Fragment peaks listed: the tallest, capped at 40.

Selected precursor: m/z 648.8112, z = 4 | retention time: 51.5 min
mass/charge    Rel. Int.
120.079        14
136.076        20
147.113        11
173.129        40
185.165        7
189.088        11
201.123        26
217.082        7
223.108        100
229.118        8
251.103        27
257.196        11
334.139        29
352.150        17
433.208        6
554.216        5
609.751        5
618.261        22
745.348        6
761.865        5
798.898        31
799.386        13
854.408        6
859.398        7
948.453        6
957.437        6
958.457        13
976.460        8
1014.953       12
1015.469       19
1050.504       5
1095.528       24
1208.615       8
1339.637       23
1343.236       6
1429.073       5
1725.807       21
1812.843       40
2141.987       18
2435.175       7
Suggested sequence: SYTVLDTSEGSIMLHVNHGTSSEK
Estimated probability: 99%
Could also be: none close
Molecular formula: C109H174N30O41S
Monoisotopic mass: 2591.2173 Da
Error: -0.6 ppm
Intensity explained: 80%
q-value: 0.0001
Source protein: Sortilin (PF3D7_1451800, Q8IKV8)
Location: 337-360
Taxon: Plasmodium falciparum
Neutral mass: 2591.216 Da
Order not fixed by the main ion series: S1-Y2, G10-I12, H18-E23
What each peak is:
| m/z | ion |
|---|---|
| 147.11 | y1 |
| 745.35 | y7 |
| 859.40 | y8 |
| 958.46 | y9 |
| 1095.53 | y10 |
| 1208.62 | y11 |
| 1339.64 | y12 |
| 798.90 | y15^2 |
| 1725.81 | y16 |
| 1812.84 | y17 |
| 957.44 | y18^2 |
| 1014.95 | y19^2 |
| 2141.99 | y20 |
| 251.10 | b2 |
| 352.15 | b3 |
| 761.87 | y14-NH3^2 |
| 854.41 | y16-H2O^2 |
| 948.45 | y18-H2O^2 |
| 334.14 | b3-H2O |
| 433.21 | b4-H2O |
| 223.11 | a2 |
| 173.13 | internal TV-CO |
| 189.09 | internal TS |
| 201.12 | internal TV |
| 217.08 | internal DT |
| 229.12 | internal LD |
| 136.08 | imm(Y) |

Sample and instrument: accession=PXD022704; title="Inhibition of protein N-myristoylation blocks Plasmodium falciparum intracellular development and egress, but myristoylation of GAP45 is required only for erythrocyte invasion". The biological material was derived from Plasmodium falciparum 3D7. Experimental condition: strain: 3D7; material: schizont-stage parasites (saponin-lysed infected erythrocytes); treatment: vehicle (DMSO); time: 11 hours labelling, 34 to 45 hours post-invasion; medium: RPMI 1640 with Albumax II; extract: YnMyr-labelled proteins, neutravidin enriched. Proteins were cut into peptides with trypsin. MS/MS acquired on Q Exactive.